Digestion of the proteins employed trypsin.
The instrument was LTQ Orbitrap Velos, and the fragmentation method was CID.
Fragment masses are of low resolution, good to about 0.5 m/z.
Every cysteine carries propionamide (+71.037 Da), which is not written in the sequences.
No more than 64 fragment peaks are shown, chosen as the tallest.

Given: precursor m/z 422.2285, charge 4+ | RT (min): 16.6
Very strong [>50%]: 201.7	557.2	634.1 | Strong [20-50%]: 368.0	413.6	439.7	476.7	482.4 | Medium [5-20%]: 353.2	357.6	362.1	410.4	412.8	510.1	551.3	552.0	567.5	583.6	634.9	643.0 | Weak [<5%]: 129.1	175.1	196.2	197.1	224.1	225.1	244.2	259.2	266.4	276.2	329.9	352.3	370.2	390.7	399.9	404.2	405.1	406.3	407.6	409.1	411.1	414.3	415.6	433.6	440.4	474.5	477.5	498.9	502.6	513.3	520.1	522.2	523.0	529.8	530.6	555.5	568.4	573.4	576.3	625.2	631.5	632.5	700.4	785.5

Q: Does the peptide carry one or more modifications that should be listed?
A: No.

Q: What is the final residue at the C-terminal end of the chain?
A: R, that is, arginine.

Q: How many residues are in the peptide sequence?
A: Residues: 15.

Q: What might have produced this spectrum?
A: QIQSKPGLSTEDARR
Posterior probability: 0.99

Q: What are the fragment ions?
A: y1 at 175.1; y3^2 at 201.7; y10^2 at 551.3; y10^3 at 368.0; y12^3 at 439.7; y13^3 at 482.4; b12^2 at 643.0; b2-H2O at 224.1; b2-NH3 at 225.1; b3-NH3 at 353.2; b12-H2O^2 at 634.1; y10-H2O^3 or b7-NH3^2 at 362.1

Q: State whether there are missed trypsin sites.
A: 1 (after R14).

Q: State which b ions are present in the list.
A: b12.